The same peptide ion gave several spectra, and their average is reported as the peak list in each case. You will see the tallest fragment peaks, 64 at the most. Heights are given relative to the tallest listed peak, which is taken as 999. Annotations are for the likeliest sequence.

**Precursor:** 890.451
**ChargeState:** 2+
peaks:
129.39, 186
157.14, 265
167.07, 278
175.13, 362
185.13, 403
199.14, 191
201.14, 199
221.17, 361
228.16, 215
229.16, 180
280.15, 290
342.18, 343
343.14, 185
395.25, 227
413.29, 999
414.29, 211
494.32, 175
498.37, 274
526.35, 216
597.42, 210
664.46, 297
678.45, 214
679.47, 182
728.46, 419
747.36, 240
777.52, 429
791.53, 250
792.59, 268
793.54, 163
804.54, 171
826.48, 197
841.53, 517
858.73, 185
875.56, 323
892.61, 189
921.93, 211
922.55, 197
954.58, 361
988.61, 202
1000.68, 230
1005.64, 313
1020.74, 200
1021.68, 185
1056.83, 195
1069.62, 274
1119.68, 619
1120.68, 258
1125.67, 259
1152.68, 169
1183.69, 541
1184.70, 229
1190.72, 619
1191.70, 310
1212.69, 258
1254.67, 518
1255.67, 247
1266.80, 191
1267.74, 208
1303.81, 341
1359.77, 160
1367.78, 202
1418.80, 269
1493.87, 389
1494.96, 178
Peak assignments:
157.14: a2 or y1-H2O
167.07: b2-H2O
175.13: y1
185.13: b2
228.16: y2-H2O
280.15: b3-H2O
395.25: b4-H2O
413.29: b4
414.29: b4 isotope
494.32: y4
498.37: a5
526.35: b5
597.42: b6
728.46: y6
826.48: b8
841.53: y7
922.55: b9-NH3
954.58: y8
1069.62: y9
1183.69: y10
1184.70: y10 isotope
1254.67: y11
1255.67: y11 isotope
1367.78: y12
Candidate: PSLDLANDILSM[+15.9949]FTAR
Certainty: 99%
Calculated monoisotopic mass: 1778.8873 Da
Matched intensity: 43%
Cleavages seen: 10 of 15

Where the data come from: Derived from Zea mays. MS2 fragmentation method: HCD. Fragment m/z values are accurate only to about 0.5.